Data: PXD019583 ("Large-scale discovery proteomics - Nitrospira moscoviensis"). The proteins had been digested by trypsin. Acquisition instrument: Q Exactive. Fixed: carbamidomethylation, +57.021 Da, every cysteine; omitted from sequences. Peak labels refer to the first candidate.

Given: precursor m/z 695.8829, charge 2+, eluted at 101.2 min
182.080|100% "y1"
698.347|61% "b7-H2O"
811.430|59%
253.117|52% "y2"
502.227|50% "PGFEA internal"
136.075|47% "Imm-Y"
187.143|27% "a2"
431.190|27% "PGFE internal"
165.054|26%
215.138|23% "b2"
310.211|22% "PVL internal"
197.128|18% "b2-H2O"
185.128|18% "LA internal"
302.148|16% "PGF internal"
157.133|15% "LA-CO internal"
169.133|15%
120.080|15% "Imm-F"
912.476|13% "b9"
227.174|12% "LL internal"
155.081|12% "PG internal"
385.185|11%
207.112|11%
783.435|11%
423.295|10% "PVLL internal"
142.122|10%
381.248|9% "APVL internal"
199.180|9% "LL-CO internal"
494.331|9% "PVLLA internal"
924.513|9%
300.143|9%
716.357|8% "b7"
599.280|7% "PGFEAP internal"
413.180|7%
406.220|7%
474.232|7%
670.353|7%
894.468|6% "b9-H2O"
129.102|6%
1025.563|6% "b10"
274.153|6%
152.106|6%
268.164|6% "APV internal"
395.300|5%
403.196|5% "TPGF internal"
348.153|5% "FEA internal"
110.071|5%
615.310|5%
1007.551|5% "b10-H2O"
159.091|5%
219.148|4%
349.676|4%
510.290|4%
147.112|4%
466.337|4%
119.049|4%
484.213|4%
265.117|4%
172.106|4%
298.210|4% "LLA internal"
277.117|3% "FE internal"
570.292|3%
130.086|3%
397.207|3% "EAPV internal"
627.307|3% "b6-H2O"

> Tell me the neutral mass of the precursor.
Result 1389.751 Da; calc: (m/z − 1.00728) × 2.

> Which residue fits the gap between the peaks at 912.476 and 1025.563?
The gap comes to 113.087. The residue that fits is leucine or isoleucine (L/I), residue mass 113.084.

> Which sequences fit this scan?
- LTPGFEAPVLLAY	0.99

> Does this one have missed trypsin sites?
No missed cleavages.